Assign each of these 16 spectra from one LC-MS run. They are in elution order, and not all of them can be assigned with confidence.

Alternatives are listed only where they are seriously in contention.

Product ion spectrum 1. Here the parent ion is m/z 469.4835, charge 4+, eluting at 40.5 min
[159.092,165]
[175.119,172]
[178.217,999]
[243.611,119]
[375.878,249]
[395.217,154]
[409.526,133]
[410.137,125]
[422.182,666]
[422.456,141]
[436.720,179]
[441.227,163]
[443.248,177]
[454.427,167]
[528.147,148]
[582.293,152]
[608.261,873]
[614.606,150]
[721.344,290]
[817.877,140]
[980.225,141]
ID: K[GG]SVVHC[Carbamidomethyl]SK[GG]IWSC[Carbamidomethyl]R
Confidence in the match: very weak, 35%
Also possible: nothing close
Labelled peaks:
- y4, 608.261
- y3, 422.182
- y5, 721.344
- y1, 175.119
- imm(W), 159.092

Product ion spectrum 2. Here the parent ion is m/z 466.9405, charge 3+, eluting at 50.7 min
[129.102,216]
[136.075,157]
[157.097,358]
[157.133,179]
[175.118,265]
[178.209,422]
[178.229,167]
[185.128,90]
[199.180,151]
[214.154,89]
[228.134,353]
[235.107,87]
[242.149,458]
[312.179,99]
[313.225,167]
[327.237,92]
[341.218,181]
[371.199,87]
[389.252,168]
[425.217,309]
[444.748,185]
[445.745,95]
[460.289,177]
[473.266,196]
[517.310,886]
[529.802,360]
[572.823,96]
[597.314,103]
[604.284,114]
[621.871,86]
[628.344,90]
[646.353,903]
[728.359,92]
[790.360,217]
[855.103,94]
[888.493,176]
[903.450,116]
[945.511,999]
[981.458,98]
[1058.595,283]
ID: VGAIIGK[GG]EGATIR
Confidence in the match: very strong, 99%
Also possible: nothing close
Labelled peaks:
- y8, 945.511
- y6, 646.353
- y5, 517.310
- internal GAI, 242.149
- y9^2+, 529.802
- b2, 157.097
- b3, 228.134
- y9, 1058.595
- y1, 175.118
- a2, 129.102
- y7^2+, 444.748
- b4, 341.218
- internal AI-28, 157.133
- y4, 460.289
- y7, 888.493
- y3, 389.252
- a4, 313.225
- y6-18, 628.344
- internal AI, 185.128

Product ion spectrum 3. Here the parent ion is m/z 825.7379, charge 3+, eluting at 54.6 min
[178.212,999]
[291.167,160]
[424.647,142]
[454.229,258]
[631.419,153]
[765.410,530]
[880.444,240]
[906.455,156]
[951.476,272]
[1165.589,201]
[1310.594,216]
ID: VNK[GG]THSVN[Deamidated]GITEEADPTIYSGK
Confidence in the match: moderate, 75%
Also possible: VN[Deamidated]K[GG]THSVNGITEEADPTIYSGK (very weak, 15%)
Labelled peaks (first sequence):
- y7, 765.410
- y9, 951.476
- y4, 454.229
- y8, 880.444
- y12, 1310.594
- b10, 1165.589
- y3, 291.167

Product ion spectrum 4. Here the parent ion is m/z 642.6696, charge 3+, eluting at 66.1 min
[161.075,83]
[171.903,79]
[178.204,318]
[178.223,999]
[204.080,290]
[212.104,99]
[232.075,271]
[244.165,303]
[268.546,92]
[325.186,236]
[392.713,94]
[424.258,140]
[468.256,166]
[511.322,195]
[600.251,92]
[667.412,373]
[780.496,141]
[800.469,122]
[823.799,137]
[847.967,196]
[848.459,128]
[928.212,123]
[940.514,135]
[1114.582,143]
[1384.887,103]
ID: C[Carbamidomethyl]APK[GG]QLSSC[Carbamidomethyl]LPNIVPK
Confidence in the match: strong, 90%
Also possible: nothing close
Labelled peaks:
- y6, 667.412
- y2, 244.165
- a2, 204.080
- b2, 232.075
- internal LPN, 325.186
- y14^2+, 847.967
- internal PK[GG]Q, 468.256
- y10, 1114.582
- y7, 780.496
- internal PNIV, 424.258

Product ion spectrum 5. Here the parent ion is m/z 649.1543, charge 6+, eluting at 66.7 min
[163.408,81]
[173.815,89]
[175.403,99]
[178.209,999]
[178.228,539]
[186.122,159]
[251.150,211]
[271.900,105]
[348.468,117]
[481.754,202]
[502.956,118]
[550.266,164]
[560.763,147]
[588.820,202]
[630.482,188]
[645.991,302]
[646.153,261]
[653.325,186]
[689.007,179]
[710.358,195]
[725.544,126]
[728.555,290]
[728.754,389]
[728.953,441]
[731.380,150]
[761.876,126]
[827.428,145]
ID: LHTFESHK[GG]DEIFQVHWSPHNETILASSGTDRR at M+1
Confidence in the match: weak, 60%
Also possible: nothing close
Labelled peaks:
- precursor-17^6+, 646.153
- b2, 251.150
- y9^2+, 481.754
- y11^2+, 588.820
- y13^2+, 710.358

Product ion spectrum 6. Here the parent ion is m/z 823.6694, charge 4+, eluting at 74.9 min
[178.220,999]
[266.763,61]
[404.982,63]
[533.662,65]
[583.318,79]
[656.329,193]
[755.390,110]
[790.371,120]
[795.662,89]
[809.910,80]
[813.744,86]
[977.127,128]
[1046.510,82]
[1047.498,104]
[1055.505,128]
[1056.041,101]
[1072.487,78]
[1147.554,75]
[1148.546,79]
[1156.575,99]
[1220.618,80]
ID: PEEM[Oxidation]DKPLISLHLVDSDSSLAK[GG]VPDEAPK at M+1
Confidence in the match: weak, 50%
Also possible: PEEM[Oxidation]DK[GG]PLISLHLVDSDSSLAKVPDEAPK at M+1 (very weak, 5%)
Labelled peaks (first sequence):
- y6, 656.329
- b19^2+, 1055.505
- y7, 755.390
- b10, 1156.575
- b19-18^2+, 1046.510
- b21^2+, 1147.554

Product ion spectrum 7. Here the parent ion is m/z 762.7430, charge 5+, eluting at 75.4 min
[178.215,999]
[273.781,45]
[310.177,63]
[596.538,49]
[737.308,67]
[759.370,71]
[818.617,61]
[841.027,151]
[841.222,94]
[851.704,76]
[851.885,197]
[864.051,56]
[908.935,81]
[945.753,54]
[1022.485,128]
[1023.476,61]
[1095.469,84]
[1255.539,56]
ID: RLDC[Carbamidomethyl]AAC[Carbamidomethyl]GERPTVTDLLDYEAFC[Carbamidomethyl]GSSATDK[GG]C[Carbamidomethyl]R at M+1
Confidence in the match: weak, 60%
Also possible: nothing close
Labelled peaks:
- b15^2+, 851.885
- b18^2+, 1022.485
- y9, 1095.469
- y12^2+, 737.308
- y10, 1255.539

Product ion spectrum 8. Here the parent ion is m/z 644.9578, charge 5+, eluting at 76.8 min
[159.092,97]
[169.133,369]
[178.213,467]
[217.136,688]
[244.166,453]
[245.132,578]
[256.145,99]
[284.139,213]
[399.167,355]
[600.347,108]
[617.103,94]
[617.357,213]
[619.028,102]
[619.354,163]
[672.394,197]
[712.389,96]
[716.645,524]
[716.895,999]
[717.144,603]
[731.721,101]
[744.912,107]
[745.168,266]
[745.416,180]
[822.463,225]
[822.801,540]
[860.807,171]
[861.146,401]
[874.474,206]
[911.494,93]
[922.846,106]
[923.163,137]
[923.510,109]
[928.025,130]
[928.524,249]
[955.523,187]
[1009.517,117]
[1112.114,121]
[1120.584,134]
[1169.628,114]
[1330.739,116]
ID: IMLPWDPTGK[GG]IGPKK[GG]PLPDHVSIVEPK
Confidence in the match: very weak, 20%
Also possible: IMLPWDPTGK[GG]IGPK[GG]KPLPDHVSIVEPK (very weak, 15%)
Labelled peaks (first sequence):
- a2, 217.136
- b2, 245.132
- y21^3+ 13C, 822.801
- y2, 244.166
- y22^3+ 13C, 861.146
- internal PWD, 399.167
- y16^2+ 13C, 928.524
- y21^3+, 822.463
- y11^2+, 617.357
- y6, 672.394
- y22^3+, 860.807
- y10, 1120.584
- y16^2+, 928.025
- y12, 1330.739
- y23^3+, 922.846
- y16^3+, 619.028
- imm(W), 159.092

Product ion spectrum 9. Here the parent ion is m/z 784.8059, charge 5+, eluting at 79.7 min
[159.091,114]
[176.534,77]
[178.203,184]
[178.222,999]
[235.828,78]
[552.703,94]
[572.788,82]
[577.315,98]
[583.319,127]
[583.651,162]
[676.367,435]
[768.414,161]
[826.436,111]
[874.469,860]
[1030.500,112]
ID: DAPVHGSPTGPGAWTASK[GG]LGGIPDALPTVAAPRPVC[Carbamidomethyl]QR at M+1
Confidence in the match: weak, 60%
Also possible: nothing close
Labelled peaks:
- y16^2+, 874.469
- y12^2+, 676.367
- y16^3+ 13C, 583.651
- y14^2+, 768.414
- y16^3+, 583.319
- imm(W), 159.091
- y10^2+, 577.315

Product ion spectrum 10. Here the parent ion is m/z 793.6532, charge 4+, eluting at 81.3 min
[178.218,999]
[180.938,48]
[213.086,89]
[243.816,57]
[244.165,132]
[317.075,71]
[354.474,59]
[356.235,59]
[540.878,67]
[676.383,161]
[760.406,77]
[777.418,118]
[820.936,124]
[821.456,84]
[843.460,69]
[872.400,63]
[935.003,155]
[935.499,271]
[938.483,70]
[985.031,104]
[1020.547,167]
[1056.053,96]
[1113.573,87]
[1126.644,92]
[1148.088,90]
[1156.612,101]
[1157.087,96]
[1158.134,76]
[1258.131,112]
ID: ETEPTVTTSDAAVDLSSFK[GG]NVQHLELPK at M+1
Confidence in the match: weak, 50%
Also possible: ETEPTVTTSDAAVDLSSFK[GG]N[Deamidated]VQHLELPK (very weak, 5%)
Labelled peaks (first sequence):
- y15^2+ 13C, 935.499
- y15^2+, 935.003
- y2, 244.165
- y13^2+, 820.936
- y12^2+, 777.418
- y20^2+, 1156.612
- y20-17^2+, 1148.088
- b2-18, 213.086

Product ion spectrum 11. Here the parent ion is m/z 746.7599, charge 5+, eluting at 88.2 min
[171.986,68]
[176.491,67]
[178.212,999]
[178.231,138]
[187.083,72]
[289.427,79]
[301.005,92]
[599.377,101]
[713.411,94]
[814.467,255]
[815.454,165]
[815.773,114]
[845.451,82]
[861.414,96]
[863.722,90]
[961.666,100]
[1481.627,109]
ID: SASNIDDVLGHHTGFLDTC[Carbamidomethyl]LK[GG]DC[Carbamidomethyl]MLTNPELLK at M+1
Confidence in the match: weak, 55%
Also possible: nothing close
Labelled peaks:
- y7, 814.467
- y5, 599.377
- y6, 713.411

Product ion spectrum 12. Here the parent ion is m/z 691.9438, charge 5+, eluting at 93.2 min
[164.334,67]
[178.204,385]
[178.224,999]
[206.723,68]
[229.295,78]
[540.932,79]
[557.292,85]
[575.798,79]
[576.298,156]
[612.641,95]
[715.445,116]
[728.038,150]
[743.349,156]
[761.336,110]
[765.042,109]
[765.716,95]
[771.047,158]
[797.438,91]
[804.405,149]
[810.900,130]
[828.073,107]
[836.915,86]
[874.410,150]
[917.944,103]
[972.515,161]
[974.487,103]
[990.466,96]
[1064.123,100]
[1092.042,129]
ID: NK[GG]MN[Deamidated]GTLTAVESFLTIHSGPEGLSIHDGTWK
Confidence in the match: weak, 60%
Also possible: N[Deamidated]K[GG]MNGTLTAVESFLTIHSGPEGLSIHDGTWK (very weak, 15%)
Labelled peaks (first sequence):
- y21^3+, 771.047
- y6, 743.349
- b7, 874.410
- y20^3+, 728.038
- y15^2+, 810.900
- b6, 761.336
- y18^2+, 974.487
- y17^2+, 917.944
- y10^2+, 557.292
- y15^3+, 540.932

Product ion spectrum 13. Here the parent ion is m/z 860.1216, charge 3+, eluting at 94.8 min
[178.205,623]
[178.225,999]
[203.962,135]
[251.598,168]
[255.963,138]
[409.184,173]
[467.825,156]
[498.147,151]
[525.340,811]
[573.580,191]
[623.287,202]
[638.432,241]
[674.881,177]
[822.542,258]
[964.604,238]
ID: YGPDAFFNFPGK[GG]SAAAIALPPIAK at M+1
Confidence in the match: weak, 60%
Also possible: nothing close
Labelled peaks:
- y5, 525.340
- y8, 822.542
- y6, 638.432
- y10, 964.604
- internal FFN, 409.184

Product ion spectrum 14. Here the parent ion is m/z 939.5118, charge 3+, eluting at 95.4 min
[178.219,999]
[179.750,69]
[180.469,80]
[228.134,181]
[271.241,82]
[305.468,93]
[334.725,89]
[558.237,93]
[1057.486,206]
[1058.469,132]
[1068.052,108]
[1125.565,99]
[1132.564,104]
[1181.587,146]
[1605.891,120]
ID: INLNLIYDHNPK[GG]VFLGNVETFIK at M+1
Confidence in the match: weak, 50%
Also possible: INLNLIYDHNPKVFLGNVETFIK[GG] at M+1 (very weak, 10%)
Labelled peaks (first sequence):
- b2, 228.134
- y13, 1605.891
- y17^2+, 1068.052

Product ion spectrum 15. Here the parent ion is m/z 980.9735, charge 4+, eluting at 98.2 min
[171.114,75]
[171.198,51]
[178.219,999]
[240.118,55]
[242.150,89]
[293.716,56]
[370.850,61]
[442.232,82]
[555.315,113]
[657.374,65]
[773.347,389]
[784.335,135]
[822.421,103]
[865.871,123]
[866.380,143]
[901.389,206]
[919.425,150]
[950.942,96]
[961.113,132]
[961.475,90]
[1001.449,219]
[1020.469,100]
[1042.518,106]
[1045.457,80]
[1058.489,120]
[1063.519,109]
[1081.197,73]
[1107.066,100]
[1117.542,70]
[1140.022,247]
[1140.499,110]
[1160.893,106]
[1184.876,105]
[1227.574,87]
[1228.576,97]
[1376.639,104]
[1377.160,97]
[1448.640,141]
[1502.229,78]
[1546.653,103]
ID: GLAEALQMEVKPYNVYITVAYPPDTDTPGFAEENR + a sodium ion in place of a proton (+21.982 Da) (site open)
Confidence in the match: weak, 40%
Also possible: nothing close
Labelled peaks:
- y18^2+, 1001.449
- y16^2+, 901.389
- y8, 919.425
- y15^2+ 13C, 866.380
- y14^2+, 784.335
- y15^2+, 865.871
- b6, 555.315
- b10, 1042.518
- b15^2+, 822.421
- y9, 1020.469
- b3, 242.150
- b5, 442.232
- b2, 171.114

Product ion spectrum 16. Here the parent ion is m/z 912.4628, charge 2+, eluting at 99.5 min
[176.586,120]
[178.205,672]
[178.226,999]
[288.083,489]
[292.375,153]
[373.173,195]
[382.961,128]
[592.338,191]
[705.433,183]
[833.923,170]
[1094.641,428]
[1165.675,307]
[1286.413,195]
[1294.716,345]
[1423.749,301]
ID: N[Deamidated]GDLEEAFK[GG]LFNLAK
Confidence in the match: strong, 90%
Also possible: nothing close
Labelled peaks:
- b3, 288.083
- y8, 1094.641
- y10, 1294.716
- y9, 1165.675
- y11, 1423.749
- y5, 592.338
- y6, 705.433

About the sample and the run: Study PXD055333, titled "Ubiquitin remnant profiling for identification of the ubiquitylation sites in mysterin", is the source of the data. Organism(s): Homo sapiens. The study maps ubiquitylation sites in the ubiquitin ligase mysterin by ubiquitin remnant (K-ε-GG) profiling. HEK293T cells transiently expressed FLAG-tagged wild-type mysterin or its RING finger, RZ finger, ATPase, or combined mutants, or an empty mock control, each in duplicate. The sample: strain: HEK293T; material: cells; genotype: mysterin RING finger mutant (H4014N) overexpression; extract: K-ε-GG ubiquitin remnant peptide enrichment. Proteins were subjected to digestion with trypsin. Fragmentation was carried out by HCD, with Orbitrap Fusion Lumos as the instrument.